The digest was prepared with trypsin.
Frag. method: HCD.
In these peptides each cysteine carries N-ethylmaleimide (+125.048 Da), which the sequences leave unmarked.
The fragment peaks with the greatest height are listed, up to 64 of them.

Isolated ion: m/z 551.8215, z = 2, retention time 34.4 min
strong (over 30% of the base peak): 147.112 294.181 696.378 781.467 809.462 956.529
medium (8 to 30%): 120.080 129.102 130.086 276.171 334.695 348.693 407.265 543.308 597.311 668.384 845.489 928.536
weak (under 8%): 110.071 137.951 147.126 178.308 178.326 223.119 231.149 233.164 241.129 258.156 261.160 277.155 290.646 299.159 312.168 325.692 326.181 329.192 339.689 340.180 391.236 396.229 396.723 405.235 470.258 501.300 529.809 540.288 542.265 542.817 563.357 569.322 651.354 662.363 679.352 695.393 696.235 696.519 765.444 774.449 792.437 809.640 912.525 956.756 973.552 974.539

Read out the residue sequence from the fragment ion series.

The precursor's neutral mass is 1101.628 Da, given m/z 551.8215 and charge 2+.

Beginning at water plus a proton (19.018), read the y ions from the C-terminus:
y1 147.112: +128.094 = K
y2 294.181: +147.069 = F
y3 407.265: +113.084 = L/I
y? 563.357: +156.092 = tentatively R, or G + V, order unknown
y? 774.449: +211.092 = tentatively N + P, order unknown
y? 845.489: +71.040 = A
Between the last y ion and the whole peptide (MH+): 257.15 = tentatively E + K, or R + T, order unknown

Stepping through the b ions from the N-terminus, beginning from a proton (1.007):
b2 258.156: +257.149 = tentatively E + K, or R + T, order unknown
b3 329.192: +71.036 = A
b5 540.288: +211.096 = tentatively N + P, order unknown
b6 597.311: +57.023 = G
b7 696.378: +99.067 = V
b8 809.462: +113.084 = L/I
b9 956.529: +147.067 = F
Delta (MH+ - H2O - last b): 128.10 = K

Together the steps give (257.149 Da)A(211.096 Da)GVLFK, with each open stretch written as its mass. L stands for leucine or isoleucine, which have the same mass.

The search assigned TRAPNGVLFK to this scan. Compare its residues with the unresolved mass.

- TR: calculated 257.149, observed 257.149
- PN: calculated 211.096, observed 211.096
Peptide mass: 1101.629 Da (calculated).

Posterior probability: 0.99
Annotation: 120.080 imm. F; 129.102 y1-H2O; 130.086 y1-NH3; 147.112 y1; 233.164 int. LF-CO; 241.129 b2-NH3; 258.156 b2; 261.160 int. LF; 276.171 y2-H2O; 277.155 y2-NH3; 290.646 b6-NH3 2+; 294.181 y2; 299.159 b6 2+; 312.168 b3-NH3; 329.192 b3; 339.689 b7-H2O 2+; 340.180 b7-NH3 2+; 348.693 b7 2+; 396.229 b8-H2O 2+; 396.723 b8-NH3 2+; 405.235 b8 2+; 407.265 y3; 470.258 b9-NH3 2+; 501.300 y9 2+; 540.288 b5; 542.817 precursor-H2O 2+; 543.308 precursor-NH3 2+; 563.357 y5; 597.311 b6; 668.384 a7; 679.352 b7-NH3; 696.378 b7; 774.449 y7; 781.467 a8; 792.437 b8-NH3; 809.462 b8; 845.489 y8; 928.536 a9; 956.529 b9